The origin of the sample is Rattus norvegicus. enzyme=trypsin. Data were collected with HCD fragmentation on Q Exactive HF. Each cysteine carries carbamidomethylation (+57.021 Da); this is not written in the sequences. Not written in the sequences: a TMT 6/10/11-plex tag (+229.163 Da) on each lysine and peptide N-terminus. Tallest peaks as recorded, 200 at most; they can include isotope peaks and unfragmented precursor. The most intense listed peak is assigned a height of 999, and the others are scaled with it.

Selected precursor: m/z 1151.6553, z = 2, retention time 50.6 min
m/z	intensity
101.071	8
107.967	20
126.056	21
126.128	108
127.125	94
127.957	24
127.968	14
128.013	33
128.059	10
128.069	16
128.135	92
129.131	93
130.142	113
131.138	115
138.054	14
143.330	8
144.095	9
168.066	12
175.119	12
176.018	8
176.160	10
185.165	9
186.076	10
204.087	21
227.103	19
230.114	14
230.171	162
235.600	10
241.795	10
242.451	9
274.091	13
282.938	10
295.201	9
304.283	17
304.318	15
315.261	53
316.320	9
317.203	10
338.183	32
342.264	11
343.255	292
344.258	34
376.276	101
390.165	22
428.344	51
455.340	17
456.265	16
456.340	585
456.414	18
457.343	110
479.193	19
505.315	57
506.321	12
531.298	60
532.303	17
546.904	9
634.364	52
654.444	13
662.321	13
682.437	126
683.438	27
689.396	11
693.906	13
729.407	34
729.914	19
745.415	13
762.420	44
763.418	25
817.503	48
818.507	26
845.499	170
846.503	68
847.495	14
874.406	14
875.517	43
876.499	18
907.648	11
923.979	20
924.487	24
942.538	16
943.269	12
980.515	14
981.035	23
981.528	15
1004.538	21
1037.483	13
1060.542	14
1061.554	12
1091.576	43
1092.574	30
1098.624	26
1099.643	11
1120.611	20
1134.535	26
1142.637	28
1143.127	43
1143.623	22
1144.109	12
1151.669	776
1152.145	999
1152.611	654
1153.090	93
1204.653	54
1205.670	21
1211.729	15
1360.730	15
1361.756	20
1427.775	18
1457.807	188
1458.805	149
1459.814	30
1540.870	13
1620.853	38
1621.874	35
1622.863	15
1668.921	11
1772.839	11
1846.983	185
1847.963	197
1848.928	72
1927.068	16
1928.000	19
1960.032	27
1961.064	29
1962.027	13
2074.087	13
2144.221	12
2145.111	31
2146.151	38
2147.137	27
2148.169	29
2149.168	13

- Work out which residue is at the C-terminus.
  Lysine (K)

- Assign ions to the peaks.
  y_1 (376.276), y_2 (505.315), y_3 (634.364), y_4 (762.420), y_5 (875.517), y_6 (1004.538), y_7 (1091.576), y_8 (1204.653), y_10 (1360.730), y_11 (1457.807), y_11++ (729.407), y_12 (1620.853), y_14 (1846.983), y_14++ (923.979), y_15 (1960.032), y_15++ (980.515), b_1 (343.255), b_2 (456.340), b_4 (682.437), b_5 (845.499), b_6 (942.538), b_8 (1098.624), b_9 (1211.729), b_11 (1427.775), b_12 (1540.870), b_13 (1668.921), a_1 (315.261), a_2 (428.344), a_5 (817.503), prec-H2O++ (1142.637), prec-NH3++ (1143.127), internal-PE (227.103), internal-PEY (390.165), imm Q (101.071), whole tag (230.171), tag reporter (126.128), tag reporter (127.125), tag reporter (128.135), tag reporter (129.131), tag reporter (130.142), tag reporter (131.138), b_1 isotope (344.258), b_2 isotope (457.343), y_2 isotope (506.321), b_4 isotope (683.438), y_11++ isotope (729.914), y_4 isotope (763.418), a_5 isotope (818.507), b_5 isotope (846.503), y_14++ isotope (924.487), y_7 isotope (1092.574), prec-NH3++ isotope (1143.623), y_11 isotope (1458.805), y_11 2nd isotope (1459.814)

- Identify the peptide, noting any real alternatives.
  LLPEYPGVLSEIQEEK
Assignment confidence: secure
Alternative assignments: none

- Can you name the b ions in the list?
  b1, b2, b4, b5, b6, b8, b9, b11, b12 and b13.